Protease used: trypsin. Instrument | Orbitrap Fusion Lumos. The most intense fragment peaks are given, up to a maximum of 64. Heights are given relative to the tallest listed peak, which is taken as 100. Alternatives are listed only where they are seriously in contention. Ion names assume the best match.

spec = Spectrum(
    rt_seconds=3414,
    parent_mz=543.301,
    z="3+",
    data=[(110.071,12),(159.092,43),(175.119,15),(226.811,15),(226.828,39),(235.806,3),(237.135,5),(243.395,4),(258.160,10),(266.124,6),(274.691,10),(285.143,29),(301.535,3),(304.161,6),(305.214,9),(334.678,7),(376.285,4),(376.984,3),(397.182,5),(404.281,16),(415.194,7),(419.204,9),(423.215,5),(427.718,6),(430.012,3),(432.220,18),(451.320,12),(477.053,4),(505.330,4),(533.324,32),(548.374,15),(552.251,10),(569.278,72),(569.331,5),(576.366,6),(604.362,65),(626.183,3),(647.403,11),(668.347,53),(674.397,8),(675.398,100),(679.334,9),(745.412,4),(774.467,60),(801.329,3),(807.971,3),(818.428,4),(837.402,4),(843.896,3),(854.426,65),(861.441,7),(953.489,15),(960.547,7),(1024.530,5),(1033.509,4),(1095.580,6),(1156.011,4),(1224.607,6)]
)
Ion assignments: 175.119 [y1 +R] | 304.161 [y2 +E] | 432.220 [y3 +Q] | 569.278 [y4 +H] | 285.143 [y4^2] | 668.347 [y5 +V] | 334.678 [y5^2] | 854.426 [y6 +W] | 427.718 [y6^2] | 953.489 [y7 +V] | 1024.530 [y8 +A] | 1224.607 [y10 +EA] | 404.281 [b1 +(tmtpro)-V] | 533.324 [b2 +E] | 604.362 [b3 +A] | 675.398 [b4 +A] | 774.467 [b5 +V] | 960.547 [b6 +W] | 415.194 [y3-17] | 552.251 [y4-17] | 837.402 [y6-17] | 419.204 [y6-17^2] | 376.285 [a1] | 505.330 [a2] | 576.366 [a3] | 647.403 [a4] | 237.135 [int VH] | 266.124 [int HQ] | 423.215 [int WVH] | 110.071 [imm. H] | 159.092 [imm. W] | 305.214 [whole tag]
Peptide: (tmtpro)-VEAAVWVHQER
Probability correct: 99%
Formula: C67[13C]7H115N19[15N]2O20
Matched intensity: 79%
Measured neutral mass: 1626.881 Da
Stretches of unproven order: none